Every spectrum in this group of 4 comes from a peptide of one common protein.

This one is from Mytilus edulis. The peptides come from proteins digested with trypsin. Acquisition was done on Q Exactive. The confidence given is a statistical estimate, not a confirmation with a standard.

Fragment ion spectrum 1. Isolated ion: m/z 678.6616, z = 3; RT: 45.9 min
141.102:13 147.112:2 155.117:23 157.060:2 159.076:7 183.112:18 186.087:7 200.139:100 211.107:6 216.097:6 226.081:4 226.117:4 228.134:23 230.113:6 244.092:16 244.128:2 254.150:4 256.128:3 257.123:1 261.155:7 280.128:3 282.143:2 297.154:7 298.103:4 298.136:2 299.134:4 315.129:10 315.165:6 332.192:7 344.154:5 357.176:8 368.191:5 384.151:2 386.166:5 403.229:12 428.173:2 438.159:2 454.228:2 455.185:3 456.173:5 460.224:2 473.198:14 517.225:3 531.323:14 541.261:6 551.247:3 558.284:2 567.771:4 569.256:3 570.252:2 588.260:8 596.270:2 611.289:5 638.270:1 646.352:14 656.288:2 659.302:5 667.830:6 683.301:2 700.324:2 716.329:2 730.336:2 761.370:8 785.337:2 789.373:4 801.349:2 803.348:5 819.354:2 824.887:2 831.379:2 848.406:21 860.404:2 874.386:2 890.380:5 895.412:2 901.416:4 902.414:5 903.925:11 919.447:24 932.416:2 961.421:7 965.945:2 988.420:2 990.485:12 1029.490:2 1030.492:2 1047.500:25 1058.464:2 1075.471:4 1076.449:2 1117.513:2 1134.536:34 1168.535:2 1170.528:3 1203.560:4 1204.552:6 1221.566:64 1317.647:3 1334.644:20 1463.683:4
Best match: NISAANELSSGAASDDKAANK, probability 99%
Fragment annotation:
- 147.112: y1
- 159.076: internal SA
- 186.087: internal AN
- 200.139: a2
- 211.107: b2-NH3
- 216.097: internal SGA
- 226.081: internal NE-H2O
- 228.134: b2
- 230.113: internal SAA
- 244.092: internal NE
- 244.128: y2-NH3
- 257.123: internal AAN
- 261.155: y2
- 297.154: b3-H2O
- 298.136: b3-NH3
- 315.129: internal ANE
- 315.165: b3
- 332.192: y3
- 344.154: internal SAAN
- 357.176: internal NEL
- 368.191: b4-H2O
- 386.166: internal AANE
- 403.229: y4
- 460.224: y9²⁺
- 531.323: y5
- 567.771: y12²⁺
- 611.289: y13²⁺
- 646.352: y6
- 667.830: y14²⁺
- 683.301: b7-NH3
- 700.324: b7
- 761.370: y7
- 789.373: y16²⁺
- 824.887: y17²⁺
- 831.379: y8-NH3
- 848.406: y8
- 860.404: y18²⁺
- 895.412: y19-NH3²⁺
- 902.414: y9-NH3
- 903.925: y19²⁺
- 919.447: y9
- 990.485: y10
- 1029.490: y11-H2O
- 1030.492: y11-NH3
- 1047.500: y11
- 1117.513: y12-NH3
- 1134.536: y12
- 1203.560: y13-H2O
- 1204.552: y13-NH3
- 1221.566: y13
- 1334.644: y14
- 1463.683: y15

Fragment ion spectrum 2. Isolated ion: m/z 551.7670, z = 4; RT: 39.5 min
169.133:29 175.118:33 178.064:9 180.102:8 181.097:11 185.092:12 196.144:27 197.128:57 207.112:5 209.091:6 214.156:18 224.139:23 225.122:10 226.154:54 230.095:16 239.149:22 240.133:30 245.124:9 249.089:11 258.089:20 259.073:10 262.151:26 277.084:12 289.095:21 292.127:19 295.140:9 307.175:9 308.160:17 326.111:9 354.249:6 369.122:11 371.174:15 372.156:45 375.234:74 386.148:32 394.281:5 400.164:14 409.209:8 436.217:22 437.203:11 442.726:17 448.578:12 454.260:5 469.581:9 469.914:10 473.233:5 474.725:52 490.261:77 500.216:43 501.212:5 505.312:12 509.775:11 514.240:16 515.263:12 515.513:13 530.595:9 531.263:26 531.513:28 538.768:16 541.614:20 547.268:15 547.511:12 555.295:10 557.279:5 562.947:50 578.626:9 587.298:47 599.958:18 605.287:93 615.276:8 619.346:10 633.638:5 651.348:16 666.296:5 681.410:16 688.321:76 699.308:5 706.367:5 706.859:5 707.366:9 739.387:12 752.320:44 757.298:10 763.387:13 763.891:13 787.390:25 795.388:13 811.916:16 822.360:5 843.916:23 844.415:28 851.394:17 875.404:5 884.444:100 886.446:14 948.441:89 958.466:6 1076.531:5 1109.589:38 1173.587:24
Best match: QLM(+15.99)EPC(+57.02)QKPKPVM(+15.99)DDLSR, probability 99%
Fragment annotation:
- 169.133: internal PV-CO
- 175.118: y1
- 197.128: internal PV
- 214.156: a2
- 224.139: b2-H2O
- 225.122: b2-NH3
- 226.154: internal KP
- 230.095: internal PC(+57.02)-CO
- 245.124: y2-NH3
- 249.089: internal M(+15.99)E-CO
- 258.089: internal PC(+57.02)
- 259.073: internal M(+15.99)E-H2O
- 262.151: y2
- 277.084: internal M(+15.99)E
- 289.095: internal C(+57.02)Q
- 354.249: internal KPK
- 371.174: b3-H2O
- 372.156: b3-NH3
- 375.234: y3
- 386.148: internal PC(+57.02)Q
- 442.726: y8-CH4SO²⁺
- 473.233: y4-NH3
- 474.725: y8²⁺
- 490.261: y4
- 500.216: b4-H2O
- 514.240: internal PC(+57.02)QK
- 530.595: y13³⁺
- 538.768: y9²⁺
- 547.268: precursor-H2O⁴⁺
- 547.511: precursor-NH3⁴⁺
- 555.295: y10-CH4SO²⁺
- 562.947: y14³⁺
- 587.298: y10²⁺
- 605.287: y5
- 615.276: b5
- 619.346: y11-CH4SO²⁺
- 651.348: y11²⁺
- 688.321: y6-CH4SO
- 706.367: y12-H2O²⁺
- 706.859: y12-NH3²⁺
- 707.366: y12-NH3²⁺ 13C
- 739.387: internal PC(+57.02)QKPK
- 752.320: y6
- 757.298: b6-H2O
- 763.387: y13-CH4SO²⁺
- 763.891: y13-CH4SO²⁺ 13C
- 787.390: y7-CH4SO
- 795.388: y13²⁺
- 811.916: y14-CH4SO²⁺
- 843.916: y14²⁺
- 844.415: y14²⁺ 13C
- 851.394: y7
- 884.444: y8-CH4SO
- 948.441: y8
- 1076.531: y9
- 1109.589: y10-CH4SO
- 1173.587: y10

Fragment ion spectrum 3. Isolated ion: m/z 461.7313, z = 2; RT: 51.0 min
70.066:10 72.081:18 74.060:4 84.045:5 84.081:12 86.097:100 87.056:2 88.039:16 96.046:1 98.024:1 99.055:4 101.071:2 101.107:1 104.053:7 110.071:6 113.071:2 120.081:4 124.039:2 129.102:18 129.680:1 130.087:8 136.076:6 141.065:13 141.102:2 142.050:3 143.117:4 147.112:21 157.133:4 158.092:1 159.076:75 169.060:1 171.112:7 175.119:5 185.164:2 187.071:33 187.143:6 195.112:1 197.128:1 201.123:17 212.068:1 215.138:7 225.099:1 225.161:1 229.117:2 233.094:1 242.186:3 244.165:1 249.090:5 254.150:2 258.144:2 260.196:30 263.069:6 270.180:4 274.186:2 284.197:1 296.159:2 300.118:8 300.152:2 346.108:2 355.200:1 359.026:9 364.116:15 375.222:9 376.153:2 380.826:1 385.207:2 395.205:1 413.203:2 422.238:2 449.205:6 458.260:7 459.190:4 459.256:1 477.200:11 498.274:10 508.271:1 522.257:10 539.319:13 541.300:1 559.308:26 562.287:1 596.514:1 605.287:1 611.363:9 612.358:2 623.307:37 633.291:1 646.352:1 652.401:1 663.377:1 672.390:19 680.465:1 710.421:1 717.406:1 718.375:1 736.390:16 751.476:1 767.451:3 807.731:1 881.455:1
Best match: DALTM(+15.99)DIK, probability 99%
Fragment annotation:
- 74.060: T immonium
- 84.081: K-NH3 immonium
- 86.097: L/I immonium
- 88.039: a1
- 101.107: K immonium
- 104.053: M immonium
- 129.102: y1-H2O
- 130.087: y1-NH3
- 147.112: y1
- 159.076: a2
- 169.060: b2-H2O
- 187.071: b2
- 187.143: internal LT-CO
- 197.128: internal LT-H2O
- 201.123: internal DI-CO
- 215.138: internal LT
- 229.117: internal DI
- 242.186: y2-H2O
- 249.090: internal TM(+15.99)
- 260.196: y2
- 263.069: internal M(+15.99)D
- 300.152: b3
- 346.108: internal TM(+15.99)D-H2O
- 364.116: internal TM(+15.99)D
- 375.222: y3
- 376.153: internal M(+15.99)DI
- 458.260: y4-CH4SO
- 477.200: internal LTM(+15.99)D
- 522.257: y4
- 559.308: y5-CH4SO
- 623.307: y5
- 672.390: y6-CH4SO
- 718.375: y6-H2O
- 736.390: y6

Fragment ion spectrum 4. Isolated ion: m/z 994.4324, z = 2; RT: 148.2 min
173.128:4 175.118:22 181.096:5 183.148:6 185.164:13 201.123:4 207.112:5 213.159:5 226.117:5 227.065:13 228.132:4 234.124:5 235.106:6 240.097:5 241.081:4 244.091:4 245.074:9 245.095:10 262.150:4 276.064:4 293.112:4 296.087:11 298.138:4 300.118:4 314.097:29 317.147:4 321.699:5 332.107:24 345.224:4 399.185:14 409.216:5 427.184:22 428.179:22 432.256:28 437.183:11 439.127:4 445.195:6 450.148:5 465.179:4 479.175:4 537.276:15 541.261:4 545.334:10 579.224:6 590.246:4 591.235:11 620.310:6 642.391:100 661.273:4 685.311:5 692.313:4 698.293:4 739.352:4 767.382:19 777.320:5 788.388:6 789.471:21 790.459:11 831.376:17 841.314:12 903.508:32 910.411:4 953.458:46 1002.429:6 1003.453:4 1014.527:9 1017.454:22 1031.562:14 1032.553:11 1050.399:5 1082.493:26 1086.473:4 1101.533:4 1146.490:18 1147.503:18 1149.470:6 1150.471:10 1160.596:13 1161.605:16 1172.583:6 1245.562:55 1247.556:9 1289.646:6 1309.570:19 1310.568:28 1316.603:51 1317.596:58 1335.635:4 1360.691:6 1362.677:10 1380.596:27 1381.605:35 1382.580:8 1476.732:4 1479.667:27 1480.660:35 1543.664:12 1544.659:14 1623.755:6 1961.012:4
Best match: EDSLYAYEWFM(+15.99)GAFSR, probability 99%
Fragment annotation:
- 175.118: y1
- 227.065: b2-H2O
- 245.074: b2
- 262.150: y2
- 314.097: b3-H2O
- 332.107: b3
- 409.216: y3
- 427.184: b4-H2O
- 445.195: b4
- 537.276: y5
- 590.246: b5-H2O
- 620.310: y6-CH4SO
- 661.273: b6-H2O
- 767.382: y7-CH4SO
- 831.376: y7
- 953.458: y8-CH4SO
- 1017.454: y8
- 1082.493: y9-CH4SO
- 1146.490: y9
- 1245.562: y10-CH4SO
- 1309.570: y10
- 1310.568: y10 13C
- 1316.603: y11-CH4SO
- 1317.596: y11-CH4SO 13C
- 1380.596: y11
- 1381.605: y11 13C
- 1479.667: y12-CH4SO
- 1480.660: y12-CH4SO 13C
- 1543.664: y12
- 1544.659: y12 13C

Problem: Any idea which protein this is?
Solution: Tyrosine-protein kinase (MEDL_6393, A0A8S3Q462).

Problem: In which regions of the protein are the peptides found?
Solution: NISAANELSSGAASDDKAANK (45-65), EDSLYAYEWFMGAFSR (127-142), QLMEPCQKPKPVMDDLSR (228-245), DALTMDIK (256-263).

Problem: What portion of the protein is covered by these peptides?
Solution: Of 525 residues, they cover 63 (12%).